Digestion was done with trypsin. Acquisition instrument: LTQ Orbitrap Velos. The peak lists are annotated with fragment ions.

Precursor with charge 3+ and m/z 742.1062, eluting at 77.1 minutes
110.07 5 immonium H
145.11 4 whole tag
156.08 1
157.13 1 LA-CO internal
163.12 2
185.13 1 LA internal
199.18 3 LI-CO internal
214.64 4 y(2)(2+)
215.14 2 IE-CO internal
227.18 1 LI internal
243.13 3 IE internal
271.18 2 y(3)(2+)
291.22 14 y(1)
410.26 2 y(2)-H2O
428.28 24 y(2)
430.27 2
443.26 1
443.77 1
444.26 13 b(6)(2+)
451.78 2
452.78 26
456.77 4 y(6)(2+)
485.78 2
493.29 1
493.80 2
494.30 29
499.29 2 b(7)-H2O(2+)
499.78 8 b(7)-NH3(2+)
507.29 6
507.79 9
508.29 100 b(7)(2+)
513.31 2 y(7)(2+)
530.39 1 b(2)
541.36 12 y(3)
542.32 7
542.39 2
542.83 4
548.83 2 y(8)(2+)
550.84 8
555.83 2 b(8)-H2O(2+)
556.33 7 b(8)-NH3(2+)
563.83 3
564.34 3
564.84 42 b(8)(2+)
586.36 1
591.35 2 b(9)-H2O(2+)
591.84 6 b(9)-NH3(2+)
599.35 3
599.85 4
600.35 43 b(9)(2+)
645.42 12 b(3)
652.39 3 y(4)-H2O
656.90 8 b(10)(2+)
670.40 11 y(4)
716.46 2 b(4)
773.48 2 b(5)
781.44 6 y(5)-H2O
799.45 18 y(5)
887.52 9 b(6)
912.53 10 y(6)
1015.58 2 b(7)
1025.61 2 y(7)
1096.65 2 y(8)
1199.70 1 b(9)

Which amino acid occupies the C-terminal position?
Lysine, i.e. K.

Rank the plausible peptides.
{"(itraq4)-K(itraq4)LDAGNQLALIEELHK(itraq4)": "99%"}

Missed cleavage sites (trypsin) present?
Cleavage did not occur after K1; the total is 1.

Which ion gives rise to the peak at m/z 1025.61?
m/z 1025.61 is labelled y(7), which refers to the last 7 residues (LIEELHK), charge 1+.

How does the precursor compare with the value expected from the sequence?
Theoretical m/z 742.1057; mass error +0.7 ppm.